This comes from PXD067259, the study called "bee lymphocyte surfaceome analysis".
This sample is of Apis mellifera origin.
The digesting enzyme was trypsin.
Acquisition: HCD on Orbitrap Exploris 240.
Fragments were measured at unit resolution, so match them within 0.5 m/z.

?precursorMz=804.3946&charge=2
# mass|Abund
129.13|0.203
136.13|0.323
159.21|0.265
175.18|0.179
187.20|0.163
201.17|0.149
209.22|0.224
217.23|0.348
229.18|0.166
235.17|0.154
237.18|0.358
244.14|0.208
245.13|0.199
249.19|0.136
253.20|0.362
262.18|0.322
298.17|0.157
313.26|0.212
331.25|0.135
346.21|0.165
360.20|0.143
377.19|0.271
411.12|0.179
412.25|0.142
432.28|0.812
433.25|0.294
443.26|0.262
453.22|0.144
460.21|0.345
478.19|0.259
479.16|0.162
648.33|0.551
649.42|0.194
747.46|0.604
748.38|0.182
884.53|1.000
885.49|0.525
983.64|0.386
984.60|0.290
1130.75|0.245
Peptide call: FNDTFVHVTDLSGR (confident, 99%)
Modifications: none; Precursor error: +0.4 ppm; Bond coverage: 9 of 13; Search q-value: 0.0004; Taxon: Apis mellifera; Precursor neutral mass: 1606.775 Da; Peptide ends: one end was not made by the enzyme
Marked peaks:
175.18	y1
244.14	b2-H2O
262.18	b2
360.20	b3-NH3
377.19	b3
432.28	y4
433.25	y4 iso1
460.21	b4-H2O
478.19	b4
648.33	y6
649.42	y6 iso1
747.46	y7
748.38	y7 iso1
884.53	y8
885.49	y8 iso1
983.64	y9
984.60	y9 iso1
1130.75	y10